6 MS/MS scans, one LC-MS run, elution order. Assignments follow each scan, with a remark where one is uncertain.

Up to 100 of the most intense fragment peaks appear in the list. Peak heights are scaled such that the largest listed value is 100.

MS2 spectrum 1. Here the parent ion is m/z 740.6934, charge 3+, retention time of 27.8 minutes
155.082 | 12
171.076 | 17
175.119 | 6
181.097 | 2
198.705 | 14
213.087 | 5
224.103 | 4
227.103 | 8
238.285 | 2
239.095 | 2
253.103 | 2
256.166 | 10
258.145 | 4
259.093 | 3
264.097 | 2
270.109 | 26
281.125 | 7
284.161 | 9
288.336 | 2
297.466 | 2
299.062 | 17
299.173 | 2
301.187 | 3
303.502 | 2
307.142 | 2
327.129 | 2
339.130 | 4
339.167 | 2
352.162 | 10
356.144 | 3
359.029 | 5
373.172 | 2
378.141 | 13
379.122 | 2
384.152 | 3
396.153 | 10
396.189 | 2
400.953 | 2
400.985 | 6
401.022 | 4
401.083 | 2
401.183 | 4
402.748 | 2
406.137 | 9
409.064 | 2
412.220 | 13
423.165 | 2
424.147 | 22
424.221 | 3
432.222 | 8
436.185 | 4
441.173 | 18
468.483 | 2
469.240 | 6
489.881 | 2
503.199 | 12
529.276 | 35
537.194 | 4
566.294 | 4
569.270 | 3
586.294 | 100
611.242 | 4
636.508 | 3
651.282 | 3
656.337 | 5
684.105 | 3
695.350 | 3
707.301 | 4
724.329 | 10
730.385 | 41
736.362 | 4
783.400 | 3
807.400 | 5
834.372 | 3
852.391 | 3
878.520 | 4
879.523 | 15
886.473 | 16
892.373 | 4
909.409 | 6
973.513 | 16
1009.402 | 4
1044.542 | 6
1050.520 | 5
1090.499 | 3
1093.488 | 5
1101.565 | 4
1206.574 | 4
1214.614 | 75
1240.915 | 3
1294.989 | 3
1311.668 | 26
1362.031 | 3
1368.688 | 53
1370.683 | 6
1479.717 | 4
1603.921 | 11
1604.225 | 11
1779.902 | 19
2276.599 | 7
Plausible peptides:
#1 GPDGNP(ox)GIQGPP(ox)GASGVKGP(ox)P(ox)GSR	0.75
Annotated peaks:
- 155.082: b2
- 171.076: int(P(ox)G)
- 175.119: y1
- 213.087: int(PD)
- 227.103: int(P(ox)P(ox))
- 270.109: b3
- 284.161: int(P(ox)GI)
- 299.173: int(GIQ)
- 327.129: b4
- 339.167: int(PP(ox)GA)
- 384.152: int(PDGN)
- 396.189: int(QGPP(ox))
- 412.220: int(P(ox)GIQ)
- 423.165: b5-18
- 424.147: b5-17
- 432.222: y4
- 441.173: b5
- 469.240: int(P(ox)GIQG)
- 537.194: b6-17
- 566.294: int(P(ox)GIQGP)
- 611.242: b7
- 656.337: y14^2
- 707.301: b8-17
- 724.329: b8
- 730.385: y7
- 834.372: b9-18
- 852.391: b9
- 886.473: y9
- 892.373: b10-17
- 909.409: b10
- 973.513: y10
- 1044.542: y11
- 1101.565: y12
- 1214.614: y13
- 1311.668: y14
- 1368.688: y15
- 1479.717: y16-17
- 1779.902: y19

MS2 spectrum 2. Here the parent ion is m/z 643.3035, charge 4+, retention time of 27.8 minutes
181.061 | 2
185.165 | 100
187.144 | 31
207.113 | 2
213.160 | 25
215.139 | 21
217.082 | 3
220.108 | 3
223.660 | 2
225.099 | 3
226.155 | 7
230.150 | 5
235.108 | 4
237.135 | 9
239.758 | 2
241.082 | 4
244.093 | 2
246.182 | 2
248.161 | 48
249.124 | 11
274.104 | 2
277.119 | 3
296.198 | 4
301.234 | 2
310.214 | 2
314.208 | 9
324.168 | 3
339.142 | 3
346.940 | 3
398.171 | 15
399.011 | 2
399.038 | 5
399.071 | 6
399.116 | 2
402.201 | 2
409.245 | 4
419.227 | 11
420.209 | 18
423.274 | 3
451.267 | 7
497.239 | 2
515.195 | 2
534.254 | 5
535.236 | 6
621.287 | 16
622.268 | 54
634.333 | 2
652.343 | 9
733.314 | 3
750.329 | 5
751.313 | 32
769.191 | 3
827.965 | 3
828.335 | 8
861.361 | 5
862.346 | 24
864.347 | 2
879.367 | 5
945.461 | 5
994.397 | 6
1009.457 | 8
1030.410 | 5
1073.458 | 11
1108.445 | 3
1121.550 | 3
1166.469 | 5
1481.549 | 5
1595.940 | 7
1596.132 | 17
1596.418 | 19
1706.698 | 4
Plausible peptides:
#1 VITIVHSNPKDEENDQESDGN(deam)TK	0.98
Mods: deamidation on N21 | Backbone bonds with an ion: 12 of 22 | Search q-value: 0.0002
Annotated peaks:
- 185.165: a2
- 187.144: int(IT-28)
- 213.160: b2
- 215.139: int(IT)
- 217.082: int(ES)
- 225.099: int(HS)
- 226.155: int(PK)
- 230.150: y2-18
- 237.135: int(VH)
- 244.093: int(EN)
- 248.161: y2
- 274.104: int(GN(deam)T)
- 296.198: b3-18
- 314.208: b3
- 324.168: int(VHS)
- 339.142: int(HSN)
- 402.201: y4-18
- 420.209: y4
- 451.267: int(TIVH)
- 535.236: y5
- 622.268: y6
- 751.313: y7
- 861.361: y8-18
- 862.346: y8-17
- 879.367: y8
- 994.397: y9
- 1108.445: y10
- 1481.549: y13
- 1706.698: y15

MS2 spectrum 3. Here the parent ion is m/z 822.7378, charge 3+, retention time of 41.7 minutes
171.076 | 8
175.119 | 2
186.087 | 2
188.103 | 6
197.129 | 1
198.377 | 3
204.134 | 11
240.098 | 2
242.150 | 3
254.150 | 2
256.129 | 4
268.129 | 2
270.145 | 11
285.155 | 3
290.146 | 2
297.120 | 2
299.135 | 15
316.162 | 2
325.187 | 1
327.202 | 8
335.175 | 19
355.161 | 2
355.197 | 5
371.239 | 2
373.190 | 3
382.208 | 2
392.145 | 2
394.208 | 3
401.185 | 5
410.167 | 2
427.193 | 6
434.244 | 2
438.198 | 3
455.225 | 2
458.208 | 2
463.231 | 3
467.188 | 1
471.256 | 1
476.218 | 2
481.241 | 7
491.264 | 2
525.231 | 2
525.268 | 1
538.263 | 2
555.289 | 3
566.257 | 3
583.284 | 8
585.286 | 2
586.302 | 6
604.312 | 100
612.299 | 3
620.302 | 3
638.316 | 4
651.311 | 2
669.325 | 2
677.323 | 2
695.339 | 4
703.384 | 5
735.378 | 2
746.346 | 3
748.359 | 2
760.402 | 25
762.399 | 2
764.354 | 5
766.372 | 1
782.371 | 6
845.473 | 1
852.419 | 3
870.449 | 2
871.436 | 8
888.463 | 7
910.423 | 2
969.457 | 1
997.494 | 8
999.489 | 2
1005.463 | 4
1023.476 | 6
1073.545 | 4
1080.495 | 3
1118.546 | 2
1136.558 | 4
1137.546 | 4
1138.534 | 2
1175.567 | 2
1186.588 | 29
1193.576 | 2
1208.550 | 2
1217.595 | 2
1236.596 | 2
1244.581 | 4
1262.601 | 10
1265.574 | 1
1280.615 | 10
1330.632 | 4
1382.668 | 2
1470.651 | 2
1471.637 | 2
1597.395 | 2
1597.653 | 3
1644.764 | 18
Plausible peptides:
#1 TGPVGSP(ox)GPP(ox)GSLGSP(ox)GQQGVP(ox)GVMGK	0.70
Annotated peaks:
- 171.076: int(P(ox)G)
- 186.087: int(GQ)
- 197.129: int(PV)
- 204.134: y2
- 254.150: int(GPV)
- 256.129: b3
- 268.129: int(P(ox)GP)
- 270.145: int(GVP(ox))
- 285.155: int(QGV)
- 299.135: int(P(ox)GQ)
- 327.202: a4
- 335.175: y3
- 355.161: int(SP(ox)GP)
- 355.197: b4
- 394.208: b5-18
- 401.185: int(P(ox)GVM)
- 427.193: int(P(ox)GQQ)
- 434.244: y4
- 438.198: int(P(ox)GPP(ox)G)
- 458.208: int(P(ox)GVMG)
- 481.241: b6-18
- 491.264: y5
- 525.231: int(P(ox)GPP(ox)GS)
- 525.268: int(PP(ox)GSLG)
- 583.284: int(P(ox)GQQGV)
- 585.286: y12-17^2
- 604.312: y6
- 612.299: b7
- 651.311: b8-18
- 669.325: b8
- 703.384: y7
- 748.359: b9-18
- 760.402: y8
- 766.372: b9
- 871.436: y9-17
- 888.463: y9
- 999.489: y10-17
- 1005.463: b12-18
- 1023.476: b12
- 1073.545: y11
- 1118.546: b13-18
- 1136.558: b13
- 1175.567: b14-18
- 1186.588: y12
- 1193.576: b14
- 1262.601: b15-18
- 1280.615: b15
- 1330.632: y14

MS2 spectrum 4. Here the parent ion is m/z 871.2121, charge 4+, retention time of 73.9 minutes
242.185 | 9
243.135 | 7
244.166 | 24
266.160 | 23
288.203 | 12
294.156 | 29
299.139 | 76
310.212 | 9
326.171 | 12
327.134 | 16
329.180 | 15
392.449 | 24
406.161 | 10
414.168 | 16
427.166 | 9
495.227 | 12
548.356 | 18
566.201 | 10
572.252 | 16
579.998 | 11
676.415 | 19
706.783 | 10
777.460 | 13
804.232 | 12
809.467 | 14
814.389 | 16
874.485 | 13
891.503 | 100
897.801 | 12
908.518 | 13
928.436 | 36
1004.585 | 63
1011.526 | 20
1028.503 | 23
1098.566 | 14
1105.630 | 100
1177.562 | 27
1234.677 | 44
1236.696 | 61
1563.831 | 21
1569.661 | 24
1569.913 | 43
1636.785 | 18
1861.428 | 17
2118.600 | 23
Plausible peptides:
#1 YYSLQVQVRPSQIPSC(cam)LNLETLNTQFILR via the M+1 peak	0.20
#2 YYSLQ(deam)VQVRPSQIPSC(cam)LNLETLNTQFILR	0.20
#3 YYSLQVQ(deam)VRPSQIPSC(cam)LNLETLNTQFILR	0.20
#4 YYSLQVQVRPSQ(deam)IPSC(cam)LNLETLNTQFILR	0.20
Either deamidation, or the instrument picked a heavier isotope.
Annotated peaks for the leading candidate:
- 243.135: int(LE)
- 288.203: y2
- 299.139: a2
- 327.134: b2
- 329.180: int(SLQ)
- 414.168: b3
- 548.356: y4
- 572.252: int(PSC(cam)LN)
- 676.415: y5
- 777.460: y6
- 874.485: y7-17
- 891.503: y7
- 1004.585: y8
- 1105.630: y9

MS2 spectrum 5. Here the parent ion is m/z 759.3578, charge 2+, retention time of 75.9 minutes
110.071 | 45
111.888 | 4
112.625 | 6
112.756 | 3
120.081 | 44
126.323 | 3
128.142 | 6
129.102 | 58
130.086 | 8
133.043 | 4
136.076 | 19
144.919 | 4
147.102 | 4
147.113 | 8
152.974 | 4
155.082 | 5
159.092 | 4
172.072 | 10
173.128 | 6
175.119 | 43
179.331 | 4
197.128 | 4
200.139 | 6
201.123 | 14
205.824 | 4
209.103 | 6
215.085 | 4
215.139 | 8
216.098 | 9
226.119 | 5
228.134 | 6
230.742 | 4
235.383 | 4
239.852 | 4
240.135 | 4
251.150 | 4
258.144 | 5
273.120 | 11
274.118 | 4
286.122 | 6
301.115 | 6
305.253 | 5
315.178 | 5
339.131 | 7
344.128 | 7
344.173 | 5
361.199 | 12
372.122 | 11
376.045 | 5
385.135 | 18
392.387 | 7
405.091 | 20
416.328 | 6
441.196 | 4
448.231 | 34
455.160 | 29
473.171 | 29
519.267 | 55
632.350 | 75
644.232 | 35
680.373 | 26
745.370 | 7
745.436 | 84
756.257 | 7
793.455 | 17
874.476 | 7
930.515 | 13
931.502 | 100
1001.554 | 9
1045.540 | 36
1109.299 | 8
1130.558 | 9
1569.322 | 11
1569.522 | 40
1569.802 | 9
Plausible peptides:
#1 C(pyrocam)DLTNGEILASWR	0.70
Annotated peaks:
- 159.092: imm(W)
- 172.072: int(NG)
- 175.119: y1
- 197.128: int(LT-18)
- 215.139: int(LT)
- 216.098: int(TN)
- 273.120: int(TNG)
- 274.118: int(SW)
- 301.115: int(NGE)
- 344.128: a3
- 344.173: y2-17
- 361.199: y2
- 372.122: b3
- 448.231: y3
- 455.160: b4-18
- 473.171: b4
- 519.267: y4
- 632.350: y5
- 644.232: b6
- 745.436: y6
- 756.257: b7-17
- 874.476: y7
- 931.502: y8
- 1045.540: y9

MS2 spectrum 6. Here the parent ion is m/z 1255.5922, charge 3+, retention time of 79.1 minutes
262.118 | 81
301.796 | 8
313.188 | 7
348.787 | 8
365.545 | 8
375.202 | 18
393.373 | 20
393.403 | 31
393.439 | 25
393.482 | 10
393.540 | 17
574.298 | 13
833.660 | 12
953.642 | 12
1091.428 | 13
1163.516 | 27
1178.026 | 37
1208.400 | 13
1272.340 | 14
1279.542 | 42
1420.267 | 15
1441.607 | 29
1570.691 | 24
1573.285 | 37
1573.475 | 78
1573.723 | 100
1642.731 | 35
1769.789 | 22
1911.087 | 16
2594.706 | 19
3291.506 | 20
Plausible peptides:
#1 FNLQAQLTSLQMDYDNLQAKYDEESEEASNLR via the M+1 peak	0.55
Annotated peaks:
- 262.118: b2
- 313.188: int(LQA)
- 375.202: b3
- 574.298: b5
- 1163.516: y10
- 1441.607: y12

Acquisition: Sample origin: Schistosoma mansoni. Sample conditions: material: esophageal fragment; time: adult, 45 days after mouse infection. The protease used was trypsin.